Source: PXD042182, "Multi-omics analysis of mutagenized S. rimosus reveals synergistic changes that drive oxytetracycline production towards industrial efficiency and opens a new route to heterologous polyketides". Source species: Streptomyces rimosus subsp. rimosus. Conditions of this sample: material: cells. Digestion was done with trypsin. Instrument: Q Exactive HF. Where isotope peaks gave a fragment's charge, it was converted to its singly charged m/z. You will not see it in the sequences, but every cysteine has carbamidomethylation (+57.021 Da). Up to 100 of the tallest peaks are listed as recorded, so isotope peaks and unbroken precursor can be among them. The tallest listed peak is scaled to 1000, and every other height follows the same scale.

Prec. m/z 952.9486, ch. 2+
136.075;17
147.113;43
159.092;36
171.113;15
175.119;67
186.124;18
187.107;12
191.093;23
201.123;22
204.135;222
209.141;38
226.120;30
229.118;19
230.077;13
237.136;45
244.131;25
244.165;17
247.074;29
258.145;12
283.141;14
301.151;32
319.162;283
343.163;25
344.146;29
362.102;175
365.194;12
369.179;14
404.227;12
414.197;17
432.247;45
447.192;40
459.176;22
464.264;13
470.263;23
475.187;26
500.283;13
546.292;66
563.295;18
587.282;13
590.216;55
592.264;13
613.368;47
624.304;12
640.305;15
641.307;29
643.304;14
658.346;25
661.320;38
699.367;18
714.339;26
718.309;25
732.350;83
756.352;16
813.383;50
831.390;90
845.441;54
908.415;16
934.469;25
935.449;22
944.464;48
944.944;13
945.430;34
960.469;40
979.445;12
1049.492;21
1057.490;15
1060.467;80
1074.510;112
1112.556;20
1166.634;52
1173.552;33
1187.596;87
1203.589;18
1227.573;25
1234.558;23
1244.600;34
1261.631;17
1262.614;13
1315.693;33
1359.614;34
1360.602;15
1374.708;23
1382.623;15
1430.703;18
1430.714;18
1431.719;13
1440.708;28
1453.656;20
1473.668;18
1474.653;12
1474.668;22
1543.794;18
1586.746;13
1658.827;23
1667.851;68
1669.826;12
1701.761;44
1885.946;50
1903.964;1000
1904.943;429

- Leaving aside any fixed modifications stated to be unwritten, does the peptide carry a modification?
  Yes. Present: deamidation on N15.

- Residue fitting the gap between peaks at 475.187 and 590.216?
  Measured gap 115.029 versus residue mass 115.027: a match to aspartate (D).

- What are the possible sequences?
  {"MDDLDKLNDIADNIN[Deamidated]GK": "very strong"}

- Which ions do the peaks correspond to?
  147.113 y_1+, 204.135 y_2+, 319.162 y_3+, 432.247 y_4+, 546.292 y_5+, 661.320 y_6+, 732.350 y_7+, 845.441 y_8+, 960.469 y_9+, 1074.510 y_10+, 1187.596 y_11+, 1315.693 y_12+, 658.346 y_12++, 1430.714 y_13+, 1543.794 y_14+, 1658.827 y_15+, 247.074 b_2+, 362.102 b_3+, 475.187 b_4+, 590.216 b_5+, 718.309 b_6+, 831.390 b_7+, 945.430 b_8+, 1060.467 b_9+, 1173.552 b_10+, 587.282 b_10++, 1244.600 b_11+, 1359.614 b_12+, 1473.668 b_13+, 1586.746 b_14+, 1701.761 b_15+, 186.124 y_2-H2O+, 187.107 y_2-NH3+, 301.151 y_3-H2O+, 643.304 y_6-H2O+, 714.339 y_7-H2O+, 1057.490 y_10-NH3+, 813.383 b_7-H2O+, 1227.573 b_11-NH3+, 447.192 a_4+, 201.123 DL-CO internal, 229.118 DL internal, 230.077 ND internal, 244.131 DK internal, 343.163 LND internal, 344.146 DDL internal, 414.197 NDIA internal, 459.176 DDLD internal, 1431.719 y_13+ isotope, 1474.668 b_13+ isotope

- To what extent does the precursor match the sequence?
  We calculate m/z 952.9489, so the error is -0.4 ppm.

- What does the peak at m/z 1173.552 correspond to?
  The ion b_10+ gives the peak at m/z 1173.552; it corresponds to the first 10 residues (MDDLDKLNDI), charge 1+.

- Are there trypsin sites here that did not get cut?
  The enzyme failed to cut after K6, giving a count of 1.